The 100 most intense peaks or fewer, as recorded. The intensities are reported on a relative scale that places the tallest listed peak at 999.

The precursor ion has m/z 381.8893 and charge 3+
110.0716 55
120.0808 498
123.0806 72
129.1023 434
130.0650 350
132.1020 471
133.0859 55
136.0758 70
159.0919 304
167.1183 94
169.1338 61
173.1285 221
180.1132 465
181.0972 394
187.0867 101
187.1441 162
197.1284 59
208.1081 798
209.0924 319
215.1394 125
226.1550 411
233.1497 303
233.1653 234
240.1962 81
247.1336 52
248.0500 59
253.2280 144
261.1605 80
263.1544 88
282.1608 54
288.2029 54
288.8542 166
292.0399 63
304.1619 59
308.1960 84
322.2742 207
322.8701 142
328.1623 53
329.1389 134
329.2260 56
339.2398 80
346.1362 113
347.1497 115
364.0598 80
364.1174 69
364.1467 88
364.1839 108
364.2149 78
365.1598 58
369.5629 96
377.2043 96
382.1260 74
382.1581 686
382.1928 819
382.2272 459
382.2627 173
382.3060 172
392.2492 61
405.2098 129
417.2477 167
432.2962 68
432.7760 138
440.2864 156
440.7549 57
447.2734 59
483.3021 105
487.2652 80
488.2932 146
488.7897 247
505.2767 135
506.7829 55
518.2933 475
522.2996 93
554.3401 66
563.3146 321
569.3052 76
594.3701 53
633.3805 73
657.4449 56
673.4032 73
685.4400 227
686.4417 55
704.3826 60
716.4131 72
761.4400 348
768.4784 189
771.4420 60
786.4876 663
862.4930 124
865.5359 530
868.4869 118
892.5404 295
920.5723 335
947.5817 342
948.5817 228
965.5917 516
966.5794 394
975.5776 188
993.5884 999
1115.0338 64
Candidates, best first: {"KPTIWTERL": 0.90}
Precursor error: +1.1 ppm
Matched intensity: 11%
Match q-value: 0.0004
Taxon: Homo sapiens
Residues whose order the peaks leave open: K1-P2, T3-I4
Peak labels: [(132.1020, "y1"), (159.0919, "imm(W)"), (226.1550, "b2"), (288.2029, "y2"), (364.2149, "b6(2+)"), (417.2477, "y3"), (440.2864, "b4"), (506.7829, "b8(2+)"), (518.2933, "y4")]

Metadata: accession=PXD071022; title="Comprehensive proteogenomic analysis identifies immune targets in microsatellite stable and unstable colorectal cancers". Source species: Homo sapiens. Enzyme field: none; sample not digested. MS instrument: Orbitrap Ascend.